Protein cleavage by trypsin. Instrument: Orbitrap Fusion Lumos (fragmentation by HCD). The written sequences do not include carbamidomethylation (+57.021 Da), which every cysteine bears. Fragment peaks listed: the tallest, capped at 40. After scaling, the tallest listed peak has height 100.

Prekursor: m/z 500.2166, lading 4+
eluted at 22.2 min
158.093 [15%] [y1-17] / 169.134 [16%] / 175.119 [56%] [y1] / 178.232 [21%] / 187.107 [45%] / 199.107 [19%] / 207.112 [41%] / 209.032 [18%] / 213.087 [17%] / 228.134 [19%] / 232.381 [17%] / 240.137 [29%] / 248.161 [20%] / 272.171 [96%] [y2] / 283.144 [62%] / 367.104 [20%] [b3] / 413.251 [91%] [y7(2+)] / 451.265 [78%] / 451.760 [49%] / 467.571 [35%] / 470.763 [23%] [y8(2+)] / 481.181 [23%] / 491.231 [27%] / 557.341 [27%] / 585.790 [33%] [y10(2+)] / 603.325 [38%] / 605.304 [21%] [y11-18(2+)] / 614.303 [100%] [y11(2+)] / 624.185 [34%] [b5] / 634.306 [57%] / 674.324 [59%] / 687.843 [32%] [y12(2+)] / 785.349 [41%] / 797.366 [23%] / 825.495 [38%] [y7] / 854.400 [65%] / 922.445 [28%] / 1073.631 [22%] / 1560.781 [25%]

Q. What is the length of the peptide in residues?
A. Residues: 17.

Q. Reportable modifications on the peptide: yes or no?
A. Yes, it bears phosphorylation on S3.

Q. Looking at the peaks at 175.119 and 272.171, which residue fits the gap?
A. The spacing comes out at 97.052. That corresponds to proline (P), residue mass 97.053.

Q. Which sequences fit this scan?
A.
1. AQS(+79.97)PCFGDDDPAKKEPR (prob. 99%)

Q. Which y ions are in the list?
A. y1, y2, y7, y8, y10, y11 and y12.